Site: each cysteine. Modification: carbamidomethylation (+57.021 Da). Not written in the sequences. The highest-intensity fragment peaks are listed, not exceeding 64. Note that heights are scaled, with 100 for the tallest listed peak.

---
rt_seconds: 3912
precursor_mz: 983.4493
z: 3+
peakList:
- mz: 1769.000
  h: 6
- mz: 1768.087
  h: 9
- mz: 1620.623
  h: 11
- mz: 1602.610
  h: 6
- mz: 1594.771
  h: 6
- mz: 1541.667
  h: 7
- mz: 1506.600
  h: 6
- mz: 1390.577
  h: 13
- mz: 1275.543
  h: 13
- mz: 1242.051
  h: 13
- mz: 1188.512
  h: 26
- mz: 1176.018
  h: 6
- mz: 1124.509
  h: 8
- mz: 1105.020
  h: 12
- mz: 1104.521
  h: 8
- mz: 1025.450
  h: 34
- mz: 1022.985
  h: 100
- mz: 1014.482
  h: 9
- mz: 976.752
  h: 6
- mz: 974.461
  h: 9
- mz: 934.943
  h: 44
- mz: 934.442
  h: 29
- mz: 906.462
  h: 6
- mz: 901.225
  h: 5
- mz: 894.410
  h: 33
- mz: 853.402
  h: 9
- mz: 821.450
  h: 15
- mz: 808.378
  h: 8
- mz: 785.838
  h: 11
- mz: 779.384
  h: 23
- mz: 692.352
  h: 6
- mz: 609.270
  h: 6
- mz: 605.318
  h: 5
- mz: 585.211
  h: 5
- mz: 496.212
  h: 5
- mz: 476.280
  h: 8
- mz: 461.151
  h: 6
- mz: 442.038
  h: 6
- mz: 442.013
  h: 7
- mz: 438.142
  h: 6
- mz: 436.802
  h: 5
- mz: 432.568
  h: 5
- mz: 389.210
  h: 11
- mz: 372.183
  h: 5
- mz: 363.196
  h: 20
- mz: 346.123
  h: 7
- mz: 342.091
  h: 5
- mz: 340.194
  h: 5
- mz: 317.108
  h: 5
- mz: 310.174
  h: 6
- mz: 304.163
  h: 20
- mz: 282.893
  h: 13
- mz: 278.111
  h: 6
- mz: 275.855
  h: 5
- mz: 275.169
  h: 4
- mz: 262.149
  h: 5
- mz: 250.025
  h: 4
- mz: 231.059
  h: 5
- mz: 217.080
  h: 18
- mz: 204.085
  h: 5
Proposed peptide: GVFYNCYPPQEGKTDGTETTSNINQK
Certainty: 0.60
Neutral mass: 2947.326 Da
Marked peaks: y2 = 275.169, b3 = 304.163, y3-NH3 = 372.183, y3 = 389.210, internal YNC = 438.142, internal FYNC = 585.211, y18++ = 974.461, y19-NH3++ = 1014.482, y19++ = 1022.985, y20++ = 1104.521, y20++ isotope = 1105.020, y21-NH3++ = 1176.018

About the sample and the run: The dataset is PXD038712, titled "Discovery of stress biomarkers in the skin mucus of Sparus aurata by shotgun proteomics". The material is from Sparus aurata. Recorded for this sample: material: skin mucus; treatment: hypoxia. The proteins underwent trypsin digestion. The mass spectrometer was Q Exactive.